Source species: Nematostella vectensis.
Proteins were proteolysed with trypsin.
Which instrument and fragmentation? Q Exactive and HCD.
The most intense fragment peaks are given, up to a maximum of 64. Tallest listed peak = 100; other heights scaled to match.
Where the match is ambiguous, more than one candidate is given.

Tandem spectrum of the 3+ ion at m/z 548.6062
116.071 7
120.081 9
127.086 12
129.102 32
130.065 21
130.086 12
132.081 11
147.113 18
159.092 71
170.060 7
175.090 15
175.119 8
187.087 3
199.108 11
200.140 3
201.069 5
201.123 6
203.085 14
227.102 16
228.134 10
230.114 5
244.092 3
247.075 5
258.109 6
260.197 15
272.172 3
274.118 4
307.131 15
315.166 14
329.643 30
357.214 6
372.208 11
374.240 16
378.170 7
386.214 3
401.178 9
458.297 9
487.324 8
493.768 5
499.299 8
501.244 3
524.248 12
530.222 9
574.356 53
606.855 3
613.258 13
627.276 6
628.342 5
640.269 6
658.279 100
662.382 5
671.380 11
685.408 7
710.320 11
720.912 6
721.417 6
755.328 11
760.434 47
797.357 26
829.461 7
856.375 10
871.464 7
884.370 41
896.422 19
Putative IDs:
* [Carbamidomethyl]-AEREDPEWSLNIK, probability 0.60
* AE[Carbamidomethyl]REDPEWSLNIK, probability 0.10
* anything else, probability 0.30
The doubt is over which residue is modified.
Measured neutral mass: 1642.797 Da
Identified fragments for the first candidate:
  147.113 y(1)
  260.197 y(2)
  374.240 y(3)
  487.324 y(4)
  574.356 y(5)
  760.434 y(6)
  493.768 y(8)^2
  258.109 b(2)
  658.279 b(5)
  329.643 b(5)^2
  755.328 b(6)
  378.170 b(6)^2
  884.370 b(7)
  129.102 y(1)-H2O
  130.086 y(1)-NH3
  357.214 y(3)-NH3
  372.208 y(6)-NH3^2
  871.464 y(7)-H2O
  640.269 b(5)-H2O
  627.276 b(10)-NH3^2
  230.114 a(2)
  386.214 a(3)
  856.375 a(7)
  199.108 PE-CO internal
  200.140 LN-CO internal
  201.123 SL internal
  227.102 PE internal
  228.134 LN internal
  274.118 WS internal
  315.166 SLN internal
  401.178 RED internal
  501.244 WSLN internal
  530.222 ERED internal
  159.092 Imm-W